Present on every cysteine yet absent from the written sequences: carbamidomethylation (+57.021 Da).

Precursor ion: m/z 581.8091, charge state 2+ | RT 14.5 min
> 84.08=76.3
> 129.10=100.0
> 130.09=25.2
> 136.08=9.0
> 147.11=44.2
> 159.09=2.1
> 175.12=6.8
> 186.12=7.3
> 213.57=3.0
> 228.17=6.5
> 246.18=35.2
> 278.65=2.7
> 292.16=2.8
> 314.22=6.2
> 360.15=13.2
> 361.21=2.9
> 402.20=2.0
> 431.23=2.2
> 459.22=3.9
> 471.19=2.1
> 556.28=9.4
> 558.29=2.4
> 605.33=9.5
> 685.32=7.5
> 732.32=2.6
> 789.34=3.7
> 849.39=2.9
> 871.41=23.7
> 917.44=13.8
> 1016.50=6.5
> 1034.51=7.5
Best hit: KGKDEPFDVK, 0.99
Modifications: none; Chemical formula: C52H83N13O17; Backbone bonds with an ion: 7 of 9; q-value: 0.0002; From protein: C-terminal processing peptidase-3. Serine peptidase. MEROPS family S41A (SAMN04488557_3628, A0A1I7NU60); Location: 173-182; Neutral mass: 1161.604 Da; Order not fixed by the main ion series: D4-E5, P6-F7
Fragment assignments: y1-H2O (129.10); K-NH3 immonium (84.08); y1 (147.11); y2 (246.18); y1-NH3 (130.09); b8 (917.44); PFD internal (360.15); y5 (605.33); y9 (1034.51); b2 (186.12); b9 (1016.50); y2-H2O (228.17); b3 (314.22); b8^2 (459.22); y7 (849.39); y3 (361.21); b5 (558.29)

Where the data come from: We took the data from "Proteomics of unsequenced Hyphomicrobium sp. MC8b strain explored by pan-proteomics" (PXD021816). The sample analysed here came from Hyphomicrobium sp. MC8b. The sample: strain: MC8b; material: cells; medium: mineral minimal medium; time: exponential phase; genome: PRJEB40967. Peptides were generated by digestion with trypsin. The measurements were made on Q Exactive HF.